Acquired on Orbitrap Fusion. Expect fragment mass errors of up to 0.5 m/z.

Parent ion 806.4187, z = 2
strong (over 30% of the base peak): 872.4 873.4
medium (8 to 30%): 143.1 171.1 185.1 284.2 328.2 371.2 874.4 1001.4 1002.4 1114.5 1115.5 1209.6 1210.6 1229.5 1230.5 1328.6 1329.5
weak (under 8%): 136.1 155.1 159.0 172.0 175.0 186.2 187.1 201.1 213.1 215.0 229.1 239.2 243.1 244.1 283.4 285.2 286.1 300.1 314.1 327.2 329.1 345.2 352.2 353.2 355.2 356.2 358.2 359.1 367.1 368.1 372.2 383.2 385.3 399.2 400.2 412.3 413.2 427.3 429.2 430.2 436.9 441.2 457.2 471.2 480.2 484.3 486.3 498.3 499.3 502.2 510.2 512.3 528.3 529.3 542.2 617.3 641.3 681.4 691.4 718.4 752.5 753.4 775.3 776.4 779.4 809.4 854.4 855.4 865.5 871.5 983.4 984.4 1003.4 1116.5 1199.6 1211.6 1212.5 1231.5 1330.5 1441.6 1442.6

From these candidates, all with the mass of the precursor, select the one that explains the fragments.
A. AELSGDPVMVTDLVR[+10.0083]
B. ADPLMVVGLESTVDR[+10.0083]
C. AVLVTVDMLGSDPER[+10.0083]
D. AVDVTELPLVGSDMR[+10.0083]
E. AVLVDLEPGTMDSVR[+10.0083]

E fits best.

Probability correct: 0.99
Explained peaks:
143.1 → a2
171.1 → b2
185.1 → y1
284.2 → y2 or b3
353.2 → y3-H2O
355.2 → a4
371.2 → y3
372.2 → y3 isotope
383.2 → b4
480.2 → b5-H2O
486.3 → y4
498.3 → b5
499.3 → b5 isotope
617.3 → y5
718.4 → y6
775.3 → y7
776.4 → y7 isotope
809.4 → a8
854.4 → y8-H2O
872.4 → y8
873.4 → y8 isotope
983.4 → y9-H2O
1001.4 → y9
1002.4 → y9 isotope
1114.5 → y10
1115.5 → y10 isotope
1229.5 → y11
1230.5 → y11 isotope
1328.6 → y12 or b13
1441.6 → y13
1442.6 → y13 isotope